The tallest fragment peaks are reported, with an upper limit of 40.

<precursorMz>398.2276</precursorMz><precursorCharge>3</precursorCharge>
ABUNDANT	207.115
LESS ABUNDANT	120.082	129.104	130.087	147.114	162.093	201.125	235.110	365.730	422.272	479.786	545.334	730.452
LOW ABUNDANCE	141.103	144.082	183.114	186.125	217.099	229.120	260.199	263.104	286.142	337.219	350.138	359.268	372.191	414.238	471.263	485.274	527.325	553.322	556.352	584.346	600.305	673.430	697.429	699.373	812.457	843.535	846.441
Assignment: SFDLGKGEVIK, 99%
Mods: none
Formula: C54H89N13O17
Precursor mass error: +9.2 ppm
Intensity explained: 86%
From protein: Peptidyl-prolyl cis-trans isomerase FKBP4 (FKBP4, Q02790)
Position in protein: 78-88
Taxon: Homo sapiens
Neutral mass: 1191.661 Da
Peak identities: a2 (207.115); internal DL-CO (201.125); y7 (730.452); imm. F (120.082); y1-H2O (129.104); y9^2+ (479.786); y5 (545.334); y1 (147.114); y8^2+ (422.272); y1-NH3 (130.087); y7^2+ (365.730); b2 (235.110); internal GK (186.125); internal DLG (286.142); y2 (260.199); internal DL (229.120); internal FD (263.104); y6 (673.430); b3 (350.138); y10^2+ (553.322); internal DLGK (414.238); y3 (359.268); y8 (843.535); y6^2+ (337.219); y5-H2O (527.325); b2-H2O (217.099); internal GKGE (372.191)

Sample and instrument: Material from Homo sapiens was analysed. Ion dissociation was performed by HCD.